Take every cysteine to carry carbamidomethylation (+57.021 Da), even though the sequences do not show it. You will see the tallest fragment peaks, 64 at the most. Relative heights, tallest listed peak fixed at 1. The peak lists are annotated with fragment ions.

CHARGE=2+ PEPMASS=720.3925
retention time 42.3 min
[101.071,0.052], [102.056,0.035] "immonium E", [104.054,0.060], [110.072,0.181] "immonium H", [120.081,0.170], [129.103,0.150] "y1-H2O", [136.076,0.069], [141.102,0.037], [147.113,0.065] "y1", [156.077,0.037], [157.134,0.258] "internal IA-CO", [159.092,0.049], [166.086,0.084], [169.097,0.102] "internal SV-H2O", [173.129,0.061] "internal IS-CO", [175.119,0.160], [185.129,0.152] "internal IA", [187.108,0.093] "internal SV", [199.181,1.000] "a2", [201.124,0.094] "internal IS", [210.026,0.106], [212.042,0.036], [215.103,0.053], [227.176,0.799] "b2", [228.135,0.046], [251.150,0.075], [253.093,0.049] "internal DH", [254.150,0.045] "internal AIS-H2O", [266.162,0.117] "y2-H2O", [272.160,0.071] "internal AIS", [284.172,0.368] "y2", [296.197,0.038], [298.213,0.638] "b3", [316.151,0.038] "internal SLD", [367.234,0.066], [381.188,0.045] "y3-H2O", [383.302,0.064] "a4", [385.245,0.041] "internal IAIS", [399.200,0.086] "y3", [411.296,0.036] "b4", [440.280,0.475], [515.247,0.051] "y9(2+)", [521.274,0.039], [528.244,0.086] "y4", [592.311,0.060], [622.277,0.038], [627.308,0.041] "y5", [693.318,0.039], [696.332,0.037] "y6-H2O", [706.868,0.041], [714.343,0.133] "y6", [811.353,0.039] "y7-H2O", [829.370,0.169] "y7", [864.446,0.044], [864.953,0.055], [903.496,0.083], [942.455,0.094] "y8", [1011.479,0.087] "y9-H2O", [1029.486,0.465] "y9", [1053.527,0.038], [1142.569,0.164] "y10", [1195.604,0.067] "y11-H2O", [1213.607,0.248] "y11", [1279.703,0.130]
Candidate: LIAISLDSVEDHK
Est. probability: 99%
Matched intensity: 74%
Bonds covered: 11 of 12
Neutral mass: 1438.770 Da
Residues the ladder does not order: none

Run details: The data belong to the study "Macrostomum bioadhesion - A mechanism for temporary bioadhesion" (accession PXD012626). Sample organism: Macrostomum lignano. Recorded for this sample: strain: DV1; material: tail tissue; extract: deglycosylated. For digestion, trypsin was used. Instrument used: Q Exactive. Fragmentation used: HCD.